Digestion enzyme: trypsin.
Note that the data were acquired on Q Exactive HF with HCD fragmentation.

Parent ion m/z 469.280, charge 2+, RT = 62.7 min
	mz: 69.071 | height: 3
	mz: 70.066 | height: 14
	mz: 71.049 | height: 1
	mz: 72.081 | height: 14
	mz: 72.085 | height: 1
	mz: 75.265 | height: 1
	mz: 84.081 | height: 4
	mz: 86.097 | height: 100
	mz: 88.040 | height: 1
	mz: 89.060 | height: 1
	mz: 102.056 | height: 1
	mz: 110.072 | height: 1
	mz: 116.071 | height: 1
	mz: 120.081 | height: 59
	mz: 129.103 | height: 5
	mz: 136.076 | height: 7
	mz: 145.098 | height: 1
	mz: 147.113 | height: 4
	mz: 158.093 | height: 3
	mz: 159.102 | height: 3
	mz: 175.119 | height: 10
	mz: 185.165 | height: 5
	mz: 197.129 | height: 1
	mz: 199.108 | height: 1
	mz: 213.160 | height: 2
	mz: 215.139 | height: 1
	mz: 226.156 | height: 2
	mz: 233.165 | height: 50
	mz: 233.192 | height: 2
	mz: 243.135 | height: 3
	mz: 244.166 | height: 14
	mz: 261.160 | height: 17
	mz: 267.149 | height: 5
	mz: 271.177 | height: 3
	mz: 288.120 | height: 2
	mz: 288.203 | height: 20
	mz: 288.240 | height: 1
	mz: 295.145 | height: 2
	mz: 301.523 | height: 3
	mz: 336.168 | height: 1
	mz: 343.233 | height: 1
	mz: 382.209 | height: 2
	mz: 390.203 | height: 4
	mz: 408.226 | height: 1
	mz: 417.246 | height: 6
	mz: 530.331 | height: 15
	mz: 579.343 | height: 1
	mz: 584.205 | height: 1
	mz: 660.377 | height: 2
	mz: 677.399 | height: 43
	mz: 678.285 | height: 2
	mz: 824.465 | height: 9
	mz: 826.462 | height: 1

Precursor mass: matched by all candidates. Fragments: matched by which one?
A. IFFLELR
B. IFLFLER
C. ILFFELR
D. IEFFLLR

The answer is A.

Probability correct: 0.99
Peak annotations: 175.119: y1 | 288.203: y2 | 417.246: y3 | 530.331: y4 | 677.399: y5 | 824.465: y6 | 261.160: b2 | 408.226: b3 | 158.093: y1-NH3 | 271.177: y2-NH3 | 660.377: y5-NH3 | 233.165: a2 | 215.139: int(LE-CO) | 243.135: int(LE) | 267.149: int(FF-CO) | 295.145: int(FF) | 390.203: int(FLE) | 86.097: L/I immonium | 102.056: E immonium | 120.081: F immonium